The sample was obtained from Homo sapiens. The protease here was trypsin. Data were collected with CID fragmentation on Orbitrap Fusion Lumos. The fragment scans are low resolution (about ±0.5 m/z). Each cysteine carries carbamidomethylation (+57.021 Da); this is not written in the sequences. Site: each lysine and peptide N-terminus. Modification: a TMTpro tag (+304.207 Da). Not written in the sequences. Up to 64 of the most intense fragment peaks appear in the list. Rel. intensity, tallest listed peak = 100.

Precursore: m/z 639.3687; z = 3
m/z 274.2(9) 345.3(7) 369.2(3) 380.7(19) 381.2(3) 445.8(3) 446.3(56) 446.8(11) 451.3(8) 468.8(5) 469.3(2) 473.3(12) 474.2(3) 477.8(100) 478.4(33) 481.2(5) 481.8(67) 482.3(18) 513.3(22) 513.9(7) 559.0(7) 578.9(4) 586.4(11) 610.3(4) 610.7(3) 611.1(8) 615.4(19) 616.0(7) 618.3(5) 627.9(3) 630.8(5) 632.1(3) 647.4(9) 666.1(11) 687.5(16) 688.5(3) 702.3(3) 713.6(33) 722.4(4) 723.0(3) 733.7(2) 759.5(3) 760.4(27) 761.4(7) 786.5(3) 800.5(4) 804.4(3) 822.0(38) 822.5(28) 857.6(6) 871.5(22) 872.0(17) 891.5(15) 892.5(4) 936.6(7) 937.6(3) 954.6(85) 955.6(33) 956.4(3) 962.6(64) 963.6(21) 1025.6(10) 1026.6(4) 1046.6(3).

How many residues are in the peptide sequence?
15 amino acid residues.

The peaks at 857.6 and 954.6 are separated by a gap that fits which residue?
The gap equals 97.0 and corresponds to proline (P), which has a residue mass of 97.1.

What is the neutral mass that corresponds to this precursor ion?
1915.084 Da, which is the difference m/z − 1.00728 multiplied by 3.

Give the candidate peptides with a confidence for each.
DLNLMAPGLTIQAVR (prob. 0.99)

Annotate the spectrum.
274.2: y2
345.3: y3
446.3: b5++
473.3: y4
474.2: y4 M+1
477.8: y9++
481.8: b6++
513.3: y10++
559.0: b8++
578.9: y11++
586.4: y5
615.4: b9++
647.4: b3
666.1: b10++
687.5: y6
688.5: y6 M+1
713.6: b11-H2O++
760.4: b4
761.4: b4 M+1
786.5: b12++
800.5: y7
822.0: b13++
857.6: y8
871.5: b14++
891.5: b5
892.5: b5 M+1
936.6: y9-H2O
954.6: y9
955.6: y9 M+1
962.6: b6
963.6: b6 M+1
1025.6: y10
1026.6: y10 M+1

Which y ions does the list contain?
y2, y3, y4, y5, y6, y7, y8, y9, y10 and y11.

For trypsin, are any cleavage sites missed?
None were missed.